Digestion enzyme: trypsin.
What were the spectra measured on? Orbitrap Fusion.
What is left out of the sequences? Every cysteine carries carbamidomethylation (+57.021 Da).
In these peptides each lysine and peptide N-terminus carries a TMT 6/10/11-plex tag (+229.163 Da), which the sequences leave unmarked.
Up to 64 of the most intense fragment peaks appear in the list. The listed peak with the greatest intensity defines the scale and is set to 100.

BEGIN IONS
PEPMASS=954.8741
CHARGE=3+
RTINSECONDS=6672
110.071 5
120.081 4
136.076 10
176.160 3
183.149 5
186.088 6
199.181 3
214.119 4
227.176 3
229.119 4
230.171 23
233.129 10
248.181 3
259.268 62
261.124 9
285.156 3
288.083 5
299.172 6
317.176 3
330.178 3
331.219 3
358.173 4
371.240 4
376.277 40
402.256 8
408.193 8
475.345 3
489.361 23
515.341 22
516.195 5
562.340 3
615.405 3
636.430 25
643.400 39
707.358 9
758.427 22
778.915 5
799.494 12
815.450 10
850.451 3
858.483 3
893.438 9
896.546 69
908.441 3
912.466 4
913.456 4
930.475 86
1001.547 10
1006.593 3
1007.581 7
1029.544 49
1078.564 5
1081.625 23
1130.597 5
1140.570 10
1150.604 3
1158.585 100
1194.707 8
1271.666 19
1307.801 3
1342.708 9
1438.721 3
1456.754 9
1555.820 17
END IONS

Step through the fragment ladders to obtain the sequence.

Precursor (3+) at m/z 954.8741: neutral mass 2861.600 Da.

Starting from water plus a proton (19.018), the y series reads from the C-terminus:
y1 376.277: +357.259 = K(+229.16)
y2 489.361: +113.084 = L/I
y3 636.430: +147.069 = F
y4 799.494: +163.064 = Y
y5 896.546: +97.052 = P
y7 1081.625: +185.079 = perhaps A + N, or G + Q (order unknown)
y8 1194.707: +113.082 = L/I
y9 1307.801: +113.094 = L/I
From: last y ion; to: whole peptide (MH+); difference: 1554.81 = a stretch that the mass alone does not identify

b ions, from the N-terminus, starting at a proton (1.007):
b1 331.219: +330.212 = T with the terminal +229.16
b2 402.256: +71.037 = A
b3 515.341: +113.085 = L/I
b4 643.400: +128.059 = Q
b5 758.427: +115.027 = possibly D
b6 815.450: +57.023 = G
b7 930.475: +115.025 = D
b8 1029.544: +99.069 = V
b9 1158.585: +129.041 = E
b10 1271.666: +113.081 = L/I
b11 1342.708: +71.042 = A
b12 1456.754: +114.046 = N
b13 1555.820: +99.066 = V

These singly charged ions give only part of the sequence: TALQ<gap 115.027>GDVELANVLL<gap 185.079>PYFLK. L = Leu or Ile.

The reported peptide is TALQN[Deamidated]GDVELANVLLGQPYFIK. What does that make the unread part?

N[Deamidated] accounts for the 115.027 gap (calc. 115.027).
GQ accounts for the 185.079 gap (calc. 185.080).
Total: 2861.594 Da calculated, 2861.600 Da from the precursor.

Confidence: 0.99
Matched peaks: 120.081 immonium F; 136.076 immonium Y; 186.088 int AN; 199.181 int LL-CO; 214.119 int NV; 227.176 int LL; 229.119 int VE; 230.171 tag ion; 233.129 int PY-CO; 261.124 int PY; 285.156 int ANV; 288.083 int N[Deamidated]GD; 299.172 int LAN; 331.219 b1; 376.277 y1; 402.256 b2; 408.193 int PYF; 489.361 y2; 515.341 b3; 615.405 a4; 636.430 y3; 643.400 b4; 758.427 b5; 799.494 y4; 815.450 b6; 896.546 y5; 912.466 b7-H2O; 913.456 b7-NH3; 930.475 b7; 1001.547 a8; 1007.581 y6-NH3; 1029.544 b8; 1081.625 y7; 1130.597 a9; 1140.570 b9-H2O; 1158.585 b9; 1194.707 y8; 1271.666 b10; 1307.801 y9; 1342.708 b11; 1456.754 b12; 1555.820 b13